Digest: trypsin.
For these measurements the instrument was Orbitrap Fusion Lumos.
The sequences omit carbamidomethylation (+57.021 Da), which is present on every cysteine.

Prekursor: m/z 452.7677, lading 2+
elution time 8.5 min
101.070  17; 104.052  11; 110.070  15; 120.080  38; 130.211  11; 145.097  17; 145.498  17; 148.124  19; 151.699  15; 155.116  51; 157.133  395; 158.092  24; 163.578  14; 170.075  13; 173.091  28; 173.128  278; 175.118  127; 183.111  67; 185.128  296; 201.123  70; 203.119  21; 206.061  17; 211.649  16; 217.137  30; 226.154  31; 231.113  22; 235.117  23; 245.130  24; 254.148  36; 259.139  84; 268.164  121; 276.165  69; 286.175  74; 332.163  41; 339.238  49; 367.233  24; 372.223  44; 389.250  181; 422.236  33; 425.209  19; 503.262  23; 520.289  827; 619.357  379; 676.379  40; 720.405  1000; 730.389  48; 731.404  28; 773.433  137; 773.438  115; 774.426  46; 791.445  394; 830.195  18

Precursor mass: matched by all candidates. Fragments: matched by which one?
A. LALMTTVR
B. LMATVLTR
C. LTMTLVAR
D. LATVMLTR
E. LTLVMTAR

Option D: LATVMLTR. Matched b and y ions by option: 4 for A, 5 for B, 2 for C, 9 for D and 2 for E.

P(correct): 99%
Fragment assignments: 104.052 M immonium | 145.097 AT-CO internal | 157.133 a2 | 158.092 y1-NH3 | 173.091 AT internal | 173.128 TV-CO internal | 175.118 y1 | 183.111 TV-H2O internal | 185.128 b2 | 201.123 TV internal | 203.119 VM-CO internal | 217.137 ML-CO internal | 231.113 VM internal | 245.130 ML internal | 259.139 y2-NH3 | 268.164 b3-H2O | 276.165 y2 | 286.175 b3 | 332.163 TVM internal | 367.233 b4-H2O | 372.223 y3-NH3 | 389.250 y3 | 503.262 y4-NH3 | 520.289 y4 | 619.357 y5 | 720.405 y6 | 773.433 y7-H2O | 791.445 y7